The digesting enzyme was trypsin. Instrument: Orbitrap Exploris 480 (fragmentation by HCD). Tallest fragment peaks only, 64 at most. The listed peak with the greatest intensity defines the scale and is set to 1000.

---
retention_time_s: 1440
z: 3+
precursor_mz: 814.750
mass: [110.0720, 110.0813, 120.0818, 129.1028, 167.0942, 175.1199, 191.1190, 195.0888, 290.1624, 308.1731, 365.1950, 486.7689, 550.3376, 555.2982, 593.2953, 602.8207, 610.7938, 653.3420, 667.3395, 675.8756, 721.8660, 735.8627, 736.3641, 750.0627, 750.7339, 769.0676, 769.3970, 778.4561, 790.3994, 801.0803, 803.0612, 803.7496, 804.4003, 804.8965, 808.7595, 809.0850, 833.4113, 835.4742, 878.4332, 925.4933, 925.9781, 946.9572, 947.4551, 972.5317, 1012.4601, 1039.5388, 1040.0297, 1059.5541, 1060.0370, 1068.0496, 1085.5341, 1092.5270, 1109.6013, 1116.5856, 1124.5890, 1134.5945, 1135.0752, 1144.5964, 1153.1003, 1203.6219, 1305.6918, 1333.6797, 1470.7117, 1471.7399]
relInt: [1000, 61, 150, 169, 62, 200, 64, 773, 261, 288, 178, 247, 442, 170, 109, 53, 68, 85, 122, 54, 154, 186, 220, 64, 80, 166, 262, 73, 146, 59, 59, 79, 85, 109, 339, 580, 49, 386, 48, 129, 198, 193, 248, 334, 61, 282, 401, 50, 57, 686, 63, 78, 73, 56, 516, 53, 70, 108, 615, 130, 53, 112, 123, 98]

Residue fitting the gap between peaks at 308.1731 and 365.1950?
Peak-to-peak difference 57.0219; matches glycine (G), residue mass 57.0215.

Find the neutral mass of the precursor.
The value is 2441.228 Da, the product of (m/z − 1.00728) and 3.

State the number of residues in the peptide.
The peptide is 21 residues long.

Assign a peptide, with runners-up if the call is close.
HGLGPMPMRDQLHHGLDLYVR - 99%

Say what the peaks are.
110.0720 [imm. H], 167.0942 [a2], 175.1199 [y1], 195.0888 [b2], 290.1624 [b3-H2O], 308.1731 [b3], 365.1950 [b4], 486.7689 [y8^2], 550.3376 [y4], 555.2982 [y9^2], 593.2953 [b6], 610.7938 [b11^2], 667.3395 [b12^2], 675.8756 [y11^2], 735.8627 [b13^2], 736.3641 [b13^2 isotope], 750.0627 [y19^3], 769.0676 [y20^3], 769.3970 [y20^3 isotope], 778.4561 [y6], 804.4003 [b14^2], 804.8965 [b14^2 isotope], 808.7595 [p-H2O^3], 809.0850 [p-NH3^3], 835.4742 [y7], 925.4933 [y15^2], 946.9572 [b17^2], 947.4551 [b17^2 isotope], 972.5317 [y8], 1039.5388 [y17^2], 1059.5541 [y18-NH3^2], 1068.0496 [y18^2], 1092.5270 [b10], 1109.6013 [y9], 1124.5890 [y19^2], 1134.5945 [b20^2], 1144.5964 [y20-NH3^2], 1153.1003 [y20^2], 1333.6797 [y11-NH3], 1470.7117 [b13]